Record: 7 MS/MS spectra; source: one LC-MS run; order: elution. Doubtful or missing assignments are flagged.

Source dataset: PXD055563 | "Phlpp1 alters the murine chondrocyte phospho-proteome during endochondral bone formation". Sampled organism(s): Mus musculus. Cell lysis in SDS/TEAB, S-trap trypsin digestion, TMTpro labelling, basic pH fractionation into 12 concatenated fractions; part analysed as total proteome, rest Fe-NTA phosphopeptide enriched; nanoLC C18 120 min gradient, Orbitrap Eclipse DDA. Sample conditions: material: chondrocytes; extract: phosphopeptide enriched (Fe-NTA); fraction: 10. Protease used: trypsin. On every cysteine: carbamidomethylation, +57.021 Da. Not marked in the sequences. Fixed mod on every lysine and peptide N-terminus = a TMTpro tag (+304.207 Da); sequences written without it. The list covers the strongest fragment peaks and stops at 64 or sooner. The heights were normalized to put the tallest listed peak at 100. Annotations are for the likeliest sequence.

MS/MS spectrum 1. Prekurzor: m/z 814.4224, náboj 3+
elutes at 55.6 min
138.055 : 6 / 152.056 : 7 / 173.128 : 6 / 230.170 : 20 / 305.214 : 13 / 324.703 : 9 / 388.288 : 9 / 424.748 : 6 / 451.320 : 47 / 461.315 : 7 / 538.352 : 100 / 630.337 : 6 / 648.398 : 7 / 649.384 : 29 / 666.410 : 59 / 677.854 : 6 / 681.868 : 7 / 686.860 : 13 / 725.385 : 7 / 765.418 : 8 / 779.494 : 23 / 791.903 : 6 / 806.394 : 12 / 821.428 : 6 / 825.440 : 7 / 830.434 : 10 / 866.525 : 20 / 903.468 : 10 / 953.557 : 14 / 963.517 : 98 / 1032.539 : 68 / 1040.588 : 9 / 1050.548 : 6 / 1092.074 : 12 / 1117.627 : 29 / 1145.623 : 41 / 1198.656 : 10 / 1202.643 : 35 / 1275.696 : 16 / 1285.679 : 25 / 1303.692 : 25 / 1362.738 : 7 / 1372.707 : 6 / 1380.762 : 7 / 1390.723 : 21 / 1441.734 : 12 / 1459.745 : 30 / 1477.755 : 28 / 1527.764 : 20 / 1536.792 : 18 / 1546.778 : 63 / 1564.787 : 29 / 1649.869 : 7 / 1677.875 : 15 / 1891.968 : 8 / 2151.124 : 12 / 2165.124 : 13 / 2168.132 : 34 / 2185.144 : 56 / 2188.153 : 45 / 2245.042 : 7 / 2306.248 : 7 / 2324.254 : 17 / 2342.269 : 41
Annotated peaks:
451.320  y1
538.352  y2
666.410  y3
779.494  y4
866.525  y5
953.557  y6
1040.588  y7
1198.656  y9
461.315  b1
424.748  b5^2
963.517  b6
648.398  y3-H2O
649.384  y3-NH3
324.703  y3-H2O^2
1380.762  y11-H3PO4
1032.539  b7-H3PO4
1145.623  b8-H3PO4
1202.643  b9-H3PO4
1303.692  b10-H3PO4
1390.723  b11-H3PO4
1477.755  b12-H3PO4
1564.787  b13-H3PO4
1677.875  b14-H3PO4
903.468  b15-H3PO4^2
305.214  tag ion
Leading candidate: RAQSTDS[Phospho]LGTSSSLQSK
Probability: 0.85
Not ruled out: RAQSTDSLGT[Phospho]SSSLQSK (0.15)
Too few site-determining ions to place the modification firmly.
Monoisotopic mass: 2440.2456 Da

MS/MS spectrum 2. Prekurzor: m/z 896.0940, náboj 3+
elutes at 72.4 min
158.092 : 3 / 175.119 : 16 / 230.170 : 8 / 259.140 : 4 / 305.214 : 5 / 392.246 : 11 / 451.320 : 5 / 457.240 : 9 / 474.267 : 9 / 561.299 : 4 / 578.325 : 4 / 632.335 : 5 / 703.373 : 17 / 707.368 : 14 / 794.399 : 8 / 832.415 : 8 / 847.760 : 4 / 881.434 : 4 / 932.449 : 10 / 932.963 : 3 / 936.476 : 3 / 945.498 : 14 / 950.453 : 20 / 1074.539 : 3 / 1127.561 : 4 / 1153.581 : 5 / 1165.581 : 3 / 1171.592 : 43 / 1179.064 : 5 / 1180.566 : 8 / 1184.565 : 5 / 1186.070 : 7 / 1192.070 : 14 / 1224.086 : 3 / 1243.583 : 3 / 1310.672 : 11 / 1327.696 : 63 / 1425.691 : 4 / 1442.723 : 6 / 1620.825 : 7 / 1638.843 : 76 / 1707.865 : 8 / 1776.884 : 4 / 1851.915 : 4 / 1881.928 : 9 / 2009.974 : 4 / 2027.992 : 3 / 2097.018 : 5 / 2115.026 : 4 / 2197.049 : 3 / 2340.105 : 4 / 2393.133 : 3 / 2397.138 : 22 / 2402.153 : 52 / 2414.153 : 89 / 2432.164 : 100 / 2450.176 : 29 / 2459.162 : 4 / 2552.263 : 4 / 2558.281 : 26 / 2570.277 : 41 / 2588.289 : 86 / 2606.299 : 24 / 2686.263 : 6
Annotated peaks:
175.119  y1
474.267  y4
561.299  y5
632.335  y6
703.373  y7
832.415  y8
945.498  y9
1074.539  y10
1171.592  y11
1327.696  y12
1442.723  y13
1638.843  y15
392.246  b1
578.325  b2
707.368  b3
794.399  b4
881.434  b5
158.092  y1-NH3
259.140  y2-NH3
457.240  y4-NH3
1153.581  y11-H2O
1310.672  y12-NH3
1425.691  y13-NH3
1620.825  y15-H2O
1707.865  y16-H3PO4
1881.928  y18-H3PO4
2197.049  y20-H3PO4
950.453  b6-H3PO4
2027.992  b16-H3PO4
2115.026  b17-H3PO4
2686.263  parent
305.214  tag ion
Leading candidate: SWESSS[Phospho]PVDRPELEAASPTTR
Probability: 0.98
Monoisotopic mass: 2685.2608 Da

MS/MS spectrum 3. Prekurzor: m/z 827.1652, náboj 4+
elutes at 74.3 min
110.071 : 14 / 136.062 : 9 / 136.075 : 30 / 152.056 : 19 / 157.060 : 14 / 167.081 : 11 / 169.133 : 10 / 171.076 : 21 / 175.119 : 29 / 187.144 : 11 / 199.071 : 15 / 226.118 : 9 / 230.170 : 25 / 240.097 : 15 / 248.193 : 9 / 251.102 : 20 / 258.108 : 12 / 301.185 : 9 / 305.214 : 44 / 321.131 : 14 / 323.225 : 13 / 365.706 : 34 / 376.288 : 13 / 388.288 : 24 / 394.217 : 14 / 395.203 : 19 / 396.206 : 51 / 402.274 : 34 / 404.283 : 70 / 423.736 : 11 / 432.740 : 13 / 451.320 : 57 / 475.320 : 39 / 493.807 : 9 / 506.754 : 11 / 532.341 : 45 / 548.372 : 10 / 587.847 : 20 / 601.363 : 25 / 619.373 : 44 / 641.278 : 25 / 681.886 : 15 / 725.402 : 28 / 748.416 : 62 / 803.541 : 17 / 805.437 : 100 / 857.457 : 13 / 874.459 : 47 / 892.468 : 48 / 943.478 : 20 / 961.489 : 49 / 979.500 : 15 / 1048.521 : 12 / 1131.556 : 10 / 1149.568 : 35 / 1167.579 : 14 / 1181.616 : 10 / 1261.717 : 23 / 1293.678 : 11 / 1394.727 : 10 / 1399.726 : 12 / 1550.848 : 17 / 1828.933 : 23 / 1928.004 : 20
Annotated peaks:
451.320  y1
803.541  y4
402.274  y4^2
404.283  b1
475.320  b2
532.341  b3
619.373  b4
748.416  b5
805.437  b6
892.468  b7
979.500  b8
1167.579  b10
493.807  y7-H3PO4^2
587.847  y9-H3PO4^2
1261.717  y10-H3PO4
681.886  y11-H3PO4^2
725.402  y12-H3PO4^2
1550.848  y13-H3PO4
857.457  y14-H3PO4^2
1828.933  y15-H3PO4
1928.004  y16-H3PO4
601.363  b4-H2O
874.459  b7-H2O
961.489  b8-H2O
1048.521  b9-H2O
1149.568  b10-H2O
376.288  a1
136.075  immonium Y
305.214  tag ion
Leading candidate: VAGSEGSSSTLVDYTSTSSTGGS[Phospho]PVRK
Probability: 0.90
Monoisotopic mass: 3304.6321 Da

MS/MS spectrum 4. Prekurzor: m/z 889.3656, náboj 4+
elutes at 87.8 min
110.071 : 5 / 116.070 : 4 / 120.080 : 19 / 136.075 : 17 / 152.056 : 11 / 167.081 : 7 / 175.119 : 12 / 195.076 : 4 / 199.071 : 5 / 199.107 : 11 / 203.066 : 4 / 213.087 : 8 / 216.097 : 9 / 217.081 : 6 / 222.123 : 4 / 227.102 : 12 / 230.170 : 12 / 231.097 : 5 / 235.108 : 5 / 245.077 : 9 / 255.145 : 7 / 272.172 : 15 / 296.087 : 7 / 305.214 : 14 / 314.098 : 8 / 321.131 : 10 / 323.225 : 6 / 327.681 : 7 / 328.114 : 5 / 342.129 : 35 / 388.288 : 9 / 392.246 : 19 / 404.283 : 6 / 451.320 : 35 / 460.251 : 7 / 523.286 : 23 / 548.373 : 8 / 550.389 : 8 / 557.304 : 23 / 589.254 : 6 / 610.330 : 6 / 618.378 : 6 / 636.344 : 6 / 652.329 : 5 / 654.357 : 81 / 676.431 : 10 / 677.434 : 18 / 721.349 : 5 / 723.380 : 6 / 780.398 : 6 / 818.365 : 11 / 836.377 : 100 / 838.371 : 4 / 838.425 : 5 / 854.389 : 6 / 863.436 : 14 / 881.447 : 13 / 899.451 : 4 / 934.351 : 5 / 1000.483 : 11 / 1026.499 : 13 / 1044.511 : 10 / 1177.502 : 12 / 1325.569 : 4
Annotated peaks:
175.119  y1
272.172  y2
460.251  y4
557.304  y5
654.357  y6
327.681  y6^2
392.246  b1
523.286  b2
652.329  b3
934.351  b5
255.145  y2-NH3
636.344  y6-H2O
723.380  y7-H3PO4
881.447  y9-H3PO4
1044.511  y10-H3PO4
721.349  b4-H3PO4
836.377  b5-H3PO4
1177.502  b8-H3PO4
199.107  internal TP
203.066  internal SD
213.087  internal DP
216.097  internal TN
217.081  internal ED-CO
227.102  internal PE
231.097  internal ET
235.108  internal FS
245.077  internal ED
342.129  internal DPE
120.080  immonium F
136.075  immonium Y
305.214  tag ion
Leading candidate: SMES[Phospho]DPEDFSDETNTETLYGTS[Phospho]PPSTPR
Probability: 0.90
Monoisotopic mass: 3553.4330 Da

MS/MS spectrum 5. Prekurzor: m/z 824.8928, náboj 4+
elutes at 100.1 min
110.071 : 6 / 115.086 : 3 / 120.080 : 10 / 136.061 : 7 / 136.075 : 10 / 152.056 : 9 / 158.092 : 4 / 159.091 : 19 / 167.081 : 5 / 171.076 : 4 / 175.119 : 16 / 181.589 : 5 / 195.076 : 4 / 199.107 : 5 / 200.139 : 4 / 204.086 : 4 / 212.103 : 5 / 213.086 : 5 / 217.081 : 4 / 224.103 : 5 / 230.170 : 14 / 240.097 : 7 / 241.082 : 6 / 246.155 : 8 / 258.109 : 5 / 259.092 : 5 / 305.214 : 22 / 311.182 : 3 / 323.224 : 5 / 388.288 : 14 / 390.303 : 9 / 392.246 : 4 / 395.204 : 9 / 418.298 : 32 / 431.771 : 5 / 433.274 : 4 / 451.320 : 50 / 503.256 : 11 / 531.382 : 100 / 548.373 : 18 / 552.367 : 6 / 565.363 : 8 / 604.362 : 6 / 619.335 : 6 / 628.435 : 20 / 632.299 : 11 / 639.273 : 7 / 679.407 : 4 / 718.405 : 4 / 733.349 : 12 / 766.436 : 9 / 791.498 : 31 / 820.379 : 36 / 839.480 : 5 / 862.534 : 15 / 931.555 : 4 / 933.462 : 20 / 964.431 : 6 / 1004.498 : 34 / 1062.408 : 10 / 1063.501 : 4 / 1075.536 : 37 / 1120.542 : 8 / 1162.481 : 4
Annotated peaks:
175.119  y1
246.155  y2
503.256  y4
632.299  y5
733.349  y6
820.379  y7
933.462  y8
1004.498  y9
1075.536  y10
418.298  b1
531.382  b2
628.435  b3
791.498  b4
862.534  b5
158.092  y1-NH3
931.555  b6-H3PO4
390.303  a1
217.081  internal SE
240.097  internal EQ-H2O
258.109  internal EQ
136.075  immonium Y
305.214  tag ion
Leading candidate: ILPYAS[Phospho]TSSEGSNSTDNIAALSTEQEAR
Probability: 0.30
Not ruled out: ILPYASTS[Phospho]SEGSNSTDNIAALSTEQEAR (0.15); ILPYASTSSEGS[Phospho]NSTDNIAALSTEQEAR (0.10); ILPYASTSSEGSNS[Phospho]TDNIAALSTEQEAR (0.10); something else (0.35)
Too few site-determining ions to place the modification firmly.

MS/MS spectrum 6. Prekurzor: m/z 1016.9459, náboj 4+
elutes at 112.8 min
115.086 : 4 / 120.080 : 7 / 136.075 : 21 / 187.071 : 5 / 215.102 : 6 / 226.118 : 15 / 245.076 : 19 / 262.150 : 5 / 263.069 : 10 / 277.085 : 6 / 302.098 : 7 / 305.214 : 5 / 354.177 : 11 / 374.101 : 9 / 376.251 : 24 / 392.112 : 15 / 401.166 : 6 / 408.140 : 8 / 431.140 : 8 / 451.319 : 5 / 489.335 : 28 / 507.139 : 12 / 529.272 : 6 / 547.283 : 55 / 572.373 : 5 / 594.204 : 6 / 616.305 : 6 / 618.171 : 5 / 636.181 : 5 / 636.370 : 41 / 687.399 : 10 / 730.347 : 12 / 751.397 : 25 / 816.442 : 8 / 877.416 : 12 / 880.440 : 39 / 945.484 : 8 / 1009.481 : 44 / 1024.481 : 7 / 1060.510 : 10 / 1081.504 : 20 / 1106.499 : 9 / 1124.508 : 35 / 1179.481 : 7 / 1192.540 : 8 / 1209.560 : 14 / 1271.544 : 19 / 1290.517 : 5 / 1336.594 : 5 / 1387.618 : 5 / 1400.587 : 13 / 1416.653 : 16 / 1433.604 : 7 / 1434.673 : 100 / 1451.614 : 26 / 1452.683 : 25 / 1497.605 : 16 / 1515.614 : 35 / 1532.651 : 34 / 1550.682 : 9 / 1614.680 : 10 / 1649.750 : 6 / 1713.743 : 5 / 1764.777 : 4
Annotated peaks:
262.150  y2
547.283  y5
1179.481  y10
1532.651  y13
376.251  b1
489.335  b2
636.370  b3
751.397  b4
880.440  b5
1009.481  b6
1124.508  b7
1271.544  b8
1400.587  b9
1515.614  b10
1614.680  b11
1713.743  b12
529.272  y5-H2O
616.305  y6-H3PO4
730.347  y7-H3PO4
877.416  y8-H3PO4
1024.481  y9-H3PO4
1081.504  y10-H3PO4
1209.560  y11-H3PO4
1290.517  y11-NH3
1434.673  y13-H3PO4
572.373  b3-CH4SO
687.399  b4-CH4SO
816.442  b5-CH4SO
945.484  b6-CH4SO
1060.510  b7-CH4SO
1106.499  b7-H2O
1336.594  b9-CH4SO
1451.614  b10-CH4SO
1497.605  b10-H2O
1550.682  b11-CH4SO
1649.750  b12-CH4SO
1764.777  b13-CH4SO
187.071  internal DA
215.102  internal DV
226.118  internal PQ
245.076  internal DE
263.069  internal M[Oxidation]D
277.085  internal M[Oxidation]E
302.098  internal DAD
354.177  internal PQQ
374.101  internal M[Oxidation]DE-H2O
392.112  internal M[Oxidation]DE
401.166  internal VDAD
408.140  internal DEY
431.140  internal DADE
507.139  internal DM[Oxidation]ED
120.080  immonium F
136.075  immonium Y
305.214  tag ion
Leading candidate: ALM[Oxidation]DEEDM[Oxidation]EDVVDADEYLIPQQGFFNS[Phospho]PSTSR
Probability: 0.98
Monoisotopic mass: 4063.7553 Da

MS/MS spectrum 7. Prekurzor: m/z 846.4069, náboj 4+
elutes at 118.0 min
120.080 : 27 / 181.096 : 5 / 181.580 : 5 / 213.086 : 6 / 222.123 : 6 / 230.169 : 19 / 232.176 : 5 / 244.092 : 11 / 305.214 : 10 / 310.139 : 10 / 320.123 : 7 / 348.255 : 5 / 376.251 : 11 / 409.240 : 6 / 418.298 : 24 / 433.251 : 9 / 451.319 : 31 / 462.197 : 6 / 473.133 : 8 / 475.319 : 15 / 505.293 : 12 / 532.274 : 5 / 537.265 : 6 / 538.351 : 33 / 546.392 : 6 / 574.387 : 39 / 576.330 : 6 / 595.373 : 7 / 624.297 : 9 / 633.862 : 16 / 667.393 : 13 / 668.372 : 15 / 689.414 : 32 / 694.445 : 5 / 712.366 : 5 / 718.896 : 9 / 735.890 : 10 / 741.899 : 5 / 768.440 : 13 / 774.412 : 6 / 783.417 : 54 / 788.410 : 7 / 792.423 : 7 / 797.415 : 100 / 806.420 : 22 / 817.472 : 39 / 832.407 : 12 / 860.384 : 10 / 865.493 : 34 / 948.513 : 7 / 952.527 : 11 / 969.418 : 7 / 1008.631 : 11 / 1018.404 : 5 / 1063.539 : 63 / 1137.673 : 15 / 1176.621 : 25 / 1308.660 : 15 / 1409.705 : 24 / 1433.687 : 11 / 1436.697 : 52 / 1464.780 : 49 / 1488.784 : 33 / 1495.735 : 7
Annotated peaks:
451.319  y1
538.351  y2
667.393  y3
768.440  y4
865.493  y5
433.251  y5^2
952.527  y6
1488.784  y11
418.298  b1
475.319  b2
574.387  b3
689.414  b4
817.472  b5
948.513  b6
1063.539  b7
1176.621  b8
1495.735  b11
735.890  y11-H2O^2
546.392  a3
213.086  internal PD
244.092  internal DQ
310.139  internal PPD
320.123  internal FGD
537.265  internal PPDLN
624.297  internal PPDLNS
120.080  immonium F
305.214  tag ion
Leading candidate: LGVDQMDLFGDMST[Phospho]PPDLNSPTESK
Probability: 0.60
Not ruled out: LGVDQMDLFGDMS[Phospho]TPPDLNSPTESK (0.35); LGVDQMDLFGDMSTPPDLNS[Phospho]PTESK (0.05)
Too few site-determining ions to place the modification firmly.